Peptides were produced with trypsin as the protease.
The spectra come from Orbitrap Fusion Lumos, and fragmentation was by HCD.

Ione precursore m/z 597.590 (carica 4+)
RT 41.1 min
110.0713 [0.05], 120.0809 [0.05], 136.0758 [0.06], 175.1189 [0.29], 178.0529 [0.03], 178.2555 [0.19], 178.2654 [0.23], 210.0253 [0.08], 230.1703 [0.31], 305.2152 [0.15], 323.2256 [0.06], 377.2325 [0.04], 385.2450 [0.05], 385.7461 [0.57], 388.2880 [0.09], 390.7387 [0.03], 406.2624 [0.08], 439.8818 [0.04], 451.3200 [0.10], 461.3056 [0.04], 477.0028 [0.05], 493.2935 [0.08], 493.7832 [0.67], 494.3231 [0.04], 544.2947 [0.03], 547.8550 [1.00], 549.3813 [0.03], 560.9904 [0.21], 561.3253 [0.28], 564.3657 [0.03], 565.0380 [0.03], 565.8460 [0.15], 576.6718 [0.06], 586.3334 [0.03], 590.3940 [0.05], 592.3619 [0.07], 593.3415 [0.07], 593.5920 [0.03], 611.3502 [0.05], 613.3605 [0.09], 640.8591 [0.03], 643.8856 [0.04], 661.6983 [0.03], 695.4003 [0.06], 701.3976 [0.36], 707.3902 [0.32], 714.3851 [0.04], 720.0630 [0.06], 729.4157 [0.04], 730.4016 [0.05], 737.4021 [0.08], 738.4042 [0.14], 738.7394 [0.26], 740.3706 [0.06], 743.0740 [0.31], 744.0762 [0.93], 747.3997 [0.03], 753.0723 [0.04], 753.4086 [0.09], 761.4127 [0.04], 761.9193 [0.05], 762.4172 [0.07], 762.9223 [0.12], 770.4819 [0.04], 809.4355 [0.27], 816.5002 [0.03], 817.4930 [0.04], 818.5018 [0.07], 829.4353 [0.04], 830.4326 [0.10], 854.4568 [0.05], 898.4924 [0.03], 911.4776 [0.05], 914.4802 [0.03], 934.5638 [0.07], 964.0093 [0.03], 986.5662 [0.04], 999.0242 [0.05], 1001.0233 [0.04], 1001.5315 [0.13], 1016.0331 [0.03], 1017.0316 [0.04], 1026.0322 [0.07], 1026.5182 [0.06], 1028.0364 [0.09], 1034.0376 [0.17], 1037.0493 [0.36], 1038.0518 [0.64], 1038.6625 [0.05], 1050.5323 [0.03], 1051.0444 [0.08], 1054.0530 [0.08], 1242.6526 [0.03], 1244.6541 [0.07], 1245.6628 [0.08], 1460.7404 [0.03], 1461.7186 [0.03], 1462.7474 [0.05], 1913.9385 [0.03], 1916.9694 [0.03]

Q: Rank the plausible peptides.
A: (+304.21)-TSVDFK(+304.21)DTDYK(+304.21)R - confident, 99%

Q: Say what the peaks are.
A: 120.0809 = imm(F), 136.0758 = imm(Y), 175.1189 = y1, 305.2152 = intact tag, 377.2325 = y3-NH3(2+), 385.7461 = y3(2+), 406.2624 = b1, 493.2935 = b2, 493.7832 = y5(2+), 560.9904 = y8(3+), 561.3253 = y8(3+) iso1, 564.3657 = a3, 590.3940 = y2-NH3, 592.3619 = b3, 643.8856 = b6(2+), 695.4003 = int(DFK(+304.21)), 701.3976 = b7(2+), 707.3902 = b4, 770.4819 = y3, 809.4355 = b9(2+), 854.4568 = b5, 898.4924 = y9(2+), 986.5662 = y5

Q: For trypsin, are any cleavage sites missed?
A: It contains 2, located after K6 and K11.

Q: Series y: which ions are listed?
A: y1, y3, y5, y8 and y9.

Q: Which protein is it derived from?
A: Cytosolic purine 5'-nucleotidase (Nt5c2, Q3V1L4), residues 510 to 521.